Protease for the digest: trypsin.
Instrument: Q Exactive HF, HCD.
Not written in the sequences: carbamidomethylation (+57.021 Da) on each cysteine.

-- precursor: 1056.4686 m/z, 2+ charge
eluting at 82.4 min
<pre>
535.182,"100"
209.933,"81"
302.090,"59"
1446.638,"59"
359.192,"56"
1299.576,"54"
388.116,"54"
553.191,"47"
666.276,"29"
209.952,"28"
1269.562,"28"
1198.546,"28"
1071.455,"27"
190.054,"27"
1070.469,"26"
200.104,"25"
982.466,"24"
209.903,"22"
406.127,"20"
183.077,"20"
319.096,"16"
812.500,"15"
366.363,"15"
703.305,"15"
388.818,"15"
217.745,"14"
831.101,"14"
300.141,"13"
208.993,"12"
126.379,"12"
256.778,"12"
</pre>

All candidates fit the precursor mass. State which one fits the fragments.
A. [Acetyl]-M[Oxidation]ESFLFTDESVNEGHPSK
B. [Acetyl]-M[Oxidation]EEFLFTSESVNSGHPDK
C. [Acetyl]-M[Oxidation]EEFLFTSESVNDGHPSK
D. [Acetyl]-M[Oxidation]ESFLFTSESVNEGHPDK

Select D ([Acetyl]-M[Oxidation]ESFLFTSESVNEGHPDK).

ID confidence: 99%
Assigned peaks:
190.05  b1
319.10  b2
359.19  y3
388.12  b3-H2O
406.13  b3
535.18  b4-H2O
553.19  b4
666.28  b5
982.47  y9
1198.55  y11
1299.58  y12
1446.64  y13